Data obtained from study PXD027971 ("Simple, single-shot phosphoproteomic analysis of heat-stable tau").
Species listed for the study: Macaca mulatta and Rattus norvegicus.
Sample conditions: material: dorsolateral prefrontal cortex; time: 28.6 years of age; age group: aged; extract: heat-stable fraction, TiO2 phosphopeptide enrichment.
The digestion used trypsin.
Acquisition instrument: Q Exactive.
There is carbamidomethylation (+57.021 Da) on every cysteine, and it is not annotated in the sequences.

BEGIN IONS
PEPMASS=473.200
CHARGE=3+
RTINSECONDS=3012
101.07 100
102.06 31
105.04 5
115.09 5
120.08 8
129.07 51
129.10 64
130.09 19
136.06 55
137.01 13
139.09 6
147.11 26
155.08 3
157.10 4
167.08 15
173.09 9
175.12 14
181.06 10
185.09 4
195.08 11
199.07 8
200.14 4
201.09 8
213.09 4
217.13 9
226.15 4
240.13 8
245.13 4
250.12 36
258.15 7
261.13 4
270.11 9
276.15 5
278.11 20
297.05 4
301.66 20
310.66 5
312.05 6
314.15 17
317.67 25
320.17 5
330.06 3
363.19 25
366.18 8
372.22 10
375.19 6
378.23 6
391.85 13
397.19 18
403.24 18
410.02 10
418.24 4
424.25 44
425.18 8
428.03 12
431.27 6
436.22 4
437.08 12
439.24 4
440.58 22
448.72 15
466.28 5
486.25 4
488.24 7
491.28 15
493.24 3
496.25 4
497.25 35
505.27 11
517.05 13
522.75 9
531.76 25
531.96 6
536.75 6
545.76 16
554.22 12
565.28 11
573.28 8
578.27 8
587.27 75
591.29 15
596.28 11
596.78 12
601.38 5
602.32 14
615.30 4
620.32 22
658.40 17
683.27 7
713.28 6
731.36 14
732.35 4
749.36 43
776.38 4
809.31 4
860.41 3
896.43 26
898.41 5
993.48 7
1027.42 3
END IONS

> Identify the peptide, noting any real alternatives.
  GAES(+79.97)PFEEKSEK (confident)

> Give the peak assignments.
101.07 [a2]; 102.06 [imm. E]; 120.08 [imm. F]; 129.07 [b2]; 129.10 [y1-H2O]; 130.09 [y1-NH3]; 147.11 [y1]; 173.09 [y3-H2O²⁺]; 258.15 [y2-H2O]; 276.15 [y2]; 301.66 [y5-H2O²⁺]; 310.66 [y5²⁺]; 363.19 [y3]; 366.18 [y6-H2O²⁺]; 375.19 [y6²⁺]; 448.72 [y7²⁺]; 488.24 [y8-H2O²⁺]; 491.28 [y4]; 497.25 [y8²⁺]; 531.76 [y9-H3PO4²⁺]; 596.28 [y10-H3PO4²⁺]; 596.78 [y10-H3PO4²⁺+i]; 602.32 [y5-H2O]; 620.32 [y5]; 731.36 [y6-H2O]; 749.36 [y6]; 896.43 [y7]; 993.48 [y8]